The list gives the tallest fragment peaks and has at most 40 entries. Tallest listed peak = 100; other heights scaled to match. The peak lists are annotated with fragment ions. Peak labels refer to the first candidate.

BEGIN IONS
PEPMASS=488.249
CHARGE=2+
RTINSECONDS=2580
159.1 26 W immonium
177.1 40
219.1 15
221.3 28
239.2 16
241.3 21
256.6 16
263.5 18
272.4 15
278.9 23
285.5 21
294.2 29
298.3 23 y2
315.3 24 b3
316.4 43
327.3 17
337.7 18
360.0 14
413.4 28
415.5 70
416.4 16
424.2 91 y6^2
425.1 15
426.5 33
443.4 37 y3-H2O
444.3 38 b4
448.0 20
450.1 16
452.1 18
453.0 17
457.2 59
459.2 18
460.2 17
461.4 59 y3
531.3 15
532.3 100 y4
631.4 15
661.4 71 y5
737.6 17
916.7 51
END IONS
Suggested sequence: AGWEAYLR(+10) (99%)
Formula: C39[13C]6H64N8[15N]4O12
Calculated mass: 974.4849 Da
Explained intensity: 38%
Cleavages seen: 5 of 7
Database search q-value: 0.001
Organism: Saccharomyces cerevisiae
Neutral mass: 974.483 Da
Residues whose order the peaks leave open: A1-G2, L7-R8

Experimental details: This sample is of Saccharomyces cerevisiae origin. The study screens for substrates of the yeast ubiquitin ligase Hrt3 (F-box subunit of the SCF complex) by combining SILAC quantitative proteomics with Hrt3 overexpression and knockout. Light- and heavy-labelled cultures are mixed, and ubiquitin conjugates or total lysates are separated by SDS-PAGE into gel slices for LC-MS/MS. The protease used was trypsin. Instrument and fragmentation method: LTQ Orbitrap Velos, CID. Low-resolution MS/MS; allow 0.5 m/z on fragment masses.